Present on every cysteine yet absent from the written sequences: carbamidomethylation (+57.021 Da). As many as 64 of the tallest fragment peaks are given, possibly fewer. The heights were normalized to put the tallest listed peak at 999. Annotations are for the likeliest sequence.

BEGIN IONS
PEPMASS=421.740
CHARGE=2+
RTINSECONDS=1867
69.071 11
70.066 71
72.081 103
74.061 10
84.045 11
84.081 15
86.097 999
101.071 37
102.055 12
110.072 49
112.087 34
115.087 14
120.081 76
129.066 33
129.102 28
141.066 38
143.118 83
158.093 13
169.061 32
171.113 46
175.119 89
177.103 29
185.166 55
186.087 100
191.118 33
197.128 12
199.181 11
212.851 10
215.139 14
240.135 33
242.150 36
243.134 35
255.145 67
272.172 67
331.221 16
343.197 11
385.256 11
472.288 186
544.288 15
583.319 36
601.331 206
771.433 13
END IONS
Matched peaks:
70.07 → imm(P)
84.05 → imm(E-H2O)
86.10 → imm(L/I)
101.07 → a2
102.06 → imm(E)
112.09 → imm(R-NH3)
129.07 → b2
143.12 → internal GI-CO
158.09 → y1-NH3
171.11 → internal GI
175.12 → y1
215.14 → internal IE-CO
242.15 → b3
243.13 → internal IE
255.15 → y2-NH3
272.17 → y2
385.26 → y3
472.29 → y4
583.32 → y5-H2O
601.33 → y5
771.43 → y7
Candidate: AGIESLPR [99%]
Modifications: none; Molecular formula: C36H63N11O12; Monoisotopic mass: 841.4658 Da; Intensity explained: 75%; Bonds covered: 7 of 7; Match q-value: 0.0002; Residues whose order the peaks leave open: none

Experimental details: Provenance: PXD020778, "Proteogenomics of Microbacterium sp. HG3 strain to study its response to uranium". Material from Microbacterium sp. was analysed. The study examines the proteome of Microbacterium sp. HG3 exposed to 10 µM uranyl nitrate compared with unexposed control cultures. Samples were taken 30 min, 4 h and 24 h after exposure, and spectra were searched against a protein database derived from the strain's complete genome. Experimental condition: strain: HG3. The proteins had been digested by trypsin. Which instrument? Q Exactive HF.